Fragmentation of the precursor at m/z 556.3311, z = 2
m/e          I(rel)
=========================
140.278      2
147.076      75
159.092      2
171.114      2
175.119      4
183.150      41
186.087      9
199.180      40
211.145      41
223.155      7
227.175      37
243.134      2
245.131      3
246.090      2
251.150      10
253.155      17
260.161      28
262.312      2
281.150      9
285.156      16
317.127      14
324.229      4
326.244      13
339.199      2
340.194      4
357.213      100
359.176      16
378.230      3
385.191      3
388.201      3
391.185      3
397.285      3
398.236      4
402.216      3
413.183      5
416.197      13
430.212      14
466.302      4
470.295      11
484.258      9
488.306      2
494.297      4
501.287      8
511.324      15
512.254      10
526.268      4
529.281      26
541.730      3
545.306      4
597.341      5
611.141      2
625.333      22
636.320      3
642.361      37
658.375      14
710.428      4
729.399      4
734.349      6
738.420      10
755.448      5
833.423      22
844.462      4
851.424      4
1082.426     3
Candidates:
1. IIVANMLPLQ | near certain, 99%
Modifications: none
Molecular formula: C51H90N12O13S
Precursor mass error: +0.5 ppm
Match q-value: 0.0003
Order taken from the database: none
Labelled peaks: 147.076 [y1]; 260.161 [y2]; 357.213 [y3]; 470.295 [y4]; 227.175 [b2]; 326.244 [b3]; 397.285 [b4]; 511.324 [b5]; 642.361 [b6]; 755.448 [b7]; 243.134 [y2-NH3]; 494.297 [b5-NH3]; 625.333 [b6-NH3]; 738.420 [b7-NH3]; 199.180 [a2]; 171.114 [internal VA]; 183.150 [internal LP-CO]; 186.087 [internal AN]; 211.145 [internal LP]; 245.131 [internal ML]; 246.090 [internal NM]; 285.156 [internal VAN]; 317.127 [internal ANM]; 324.229 [internal LPL]; 359.176 [internal NML]; 416.197 [internal VANM]; 430.212 [internal ANML]

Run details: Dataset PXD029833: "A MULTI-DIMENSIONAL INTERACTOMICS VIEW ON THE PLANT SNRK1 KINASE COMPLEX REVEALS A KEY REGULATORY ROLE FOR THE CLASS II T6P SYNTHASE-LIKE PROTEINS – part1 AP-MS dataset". Taxon: Arabidopsis thaliana. GSrhino tag affinity purification on IgG magnetic beads from total protein extracts (some with DSP cross-linking or digitonin, or TAP), on-bead or in-solution Trypsin/Lys-C digestion, label-free LC-MS/MS on LTQ Orbitrap Velos or Q Exactive. The proteins were cleaved with trypsin.